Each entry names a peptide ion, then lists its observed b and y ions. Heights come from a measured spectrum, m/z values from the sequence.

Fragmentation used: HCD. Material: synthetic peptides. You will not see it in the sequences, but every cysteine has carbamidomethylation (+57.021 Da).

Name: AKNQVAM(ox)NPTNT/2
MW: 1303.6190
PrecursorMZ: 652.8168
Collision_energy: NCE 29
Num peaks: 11
120.07 15 y1
200.14 53 b2
234.11 68 y2
432.21 100 y4
442.24 24 b4
541.31 79 b5
546.25 27 y5
593.29 23 b11^2
759.38 39 b7
873.42 94 b8
1071.53 57 b10

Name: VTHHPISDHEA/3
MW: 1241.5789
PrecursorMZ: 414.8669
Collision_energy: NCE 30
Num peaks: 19
201.12 17 b2
219.10 5 y2
238.12 4 b4^2
286.65 2 b5^2
338.18 24 b3
356.16 29 y3
384.68 28 y7^2
386.71 7 b7^2
453.21 34 y8^2
471.18 7 y4
475.24 21 b4
512.75 6 b9^2
521.74 17 y9^2
558.22 48 y5
572.26 28 y10^2
671.30 20 y6
685.38 2 b6
768.35 100 y7
905.41 21 y8

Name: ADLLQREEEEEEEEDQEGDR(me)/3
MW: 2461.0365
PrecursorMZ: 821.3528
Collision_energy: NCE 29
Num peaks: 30
187.07 6 b2
189.13 27 y1
300.16 51 b3
304.16 7 y2
361.18 71 y3
367.16 3 y6^2
413.24 16 b4
490.23 62 y4
542.77 11 b9^2
607.29 29 b10^2
618.28 52 y5
671.81 24 b11^2
697.40 7 b6
733.31 100 y6
736.33 22 b12^2
800.85 16 b13^2
826.44 15 b7
862.35 97 y7
955.48 36 b8
961.38 18 y15^2
991.40 82 y8
1025.41 22 y16^2
1081.95 26 y17^2
1084.53 49 b9
1120.44 41 y9
1138.49 12 y18^2
1213.57 50 b10
1249.48 18 y10
1342.61 38 b11
1471.65 23 b12

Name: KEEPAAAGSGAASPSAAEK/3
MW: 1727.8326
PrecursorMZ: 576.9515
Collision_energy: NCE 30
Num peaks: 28
147.11 6 y1
258.14 5 b2
301.66 33 y6^2
313.66 7 b6^2
345.18 13 y7^2
347.19 5 y3
349.18 12 b7^2
377.69 9 b8^2
387.19 8 b3
421.21 4 b9^2
449.72 8 b10^2
485.24 14 b11^2
505.26 10 y5
520.75 6 b12^2
555.28 17 b5
602.31 100 y6
626.31 51 b6
689.35 80 y7
697.35 25 b7
754.37 25 b8
760.38 74 y8
831.42 21 y9
841.41 11 b9
888.44 28 y10
898.43 42 b10
969.46 19 b11
1032.50 7 y12
1040.50 6 b12